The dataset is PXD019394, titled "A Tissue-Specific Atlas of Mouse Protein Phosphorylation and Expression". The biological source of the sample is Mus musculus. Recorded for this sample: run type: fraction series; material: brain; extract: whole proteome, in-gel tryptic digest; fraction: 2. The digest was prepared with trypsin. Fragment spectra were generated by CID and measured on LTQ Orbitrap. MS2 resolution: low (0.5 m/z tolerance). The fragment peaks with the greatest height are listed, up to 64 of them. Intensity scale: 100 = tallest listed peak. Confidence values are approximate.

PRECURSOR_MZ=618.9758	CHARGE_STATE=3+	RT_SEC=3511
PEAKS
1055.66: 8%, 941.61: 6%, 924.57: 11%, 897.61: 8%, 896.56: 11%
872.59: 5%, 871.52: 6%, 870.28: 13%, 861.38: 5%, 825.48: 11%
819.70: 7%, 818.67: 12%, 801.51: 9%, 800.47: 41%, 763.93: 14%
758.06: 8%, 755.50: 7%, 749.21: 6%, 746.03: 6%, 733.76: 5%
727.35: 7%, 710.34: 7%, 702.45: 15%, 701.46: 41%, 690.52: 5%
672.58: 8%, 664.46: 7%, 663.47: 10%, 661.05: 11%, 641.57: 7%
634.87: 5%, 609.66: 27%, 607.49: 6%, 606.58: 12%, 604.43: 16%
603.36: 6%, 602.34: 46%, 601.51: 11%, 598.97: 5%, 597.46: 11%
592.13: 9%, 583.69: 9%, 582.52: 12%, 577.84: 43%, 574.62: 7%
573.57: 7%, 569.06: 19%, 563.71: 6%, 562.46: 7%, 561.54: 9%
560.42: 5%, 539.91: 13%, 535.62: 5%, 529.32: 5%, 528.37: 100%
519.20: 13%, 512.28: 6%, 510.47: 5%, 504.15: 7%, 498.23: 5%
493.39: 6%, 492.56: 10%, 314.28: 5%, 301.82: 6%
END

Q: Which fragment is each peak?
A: 602.34 y(5)+; 701.46 y(6)+; 800.47 y(7)+; 672.58 y(13)++; 746.03 y(14)++; 512.28 b(4)+; 755.50 b(7)+; 870.28 b(8)+; 1055.66 b(10)+; 528.37 b(10)++; 577.84 b(11)++; 663.47 y(13)-H2O++; 569.06 b(11)-H2O++; 603.36 y(5)+ 13C; 702.45 y(6)+ 13C; 801.51 y(7)+ 13C

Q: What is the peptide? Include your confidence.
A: HNLFATADNAVVPDGWK [almost certain, 99%]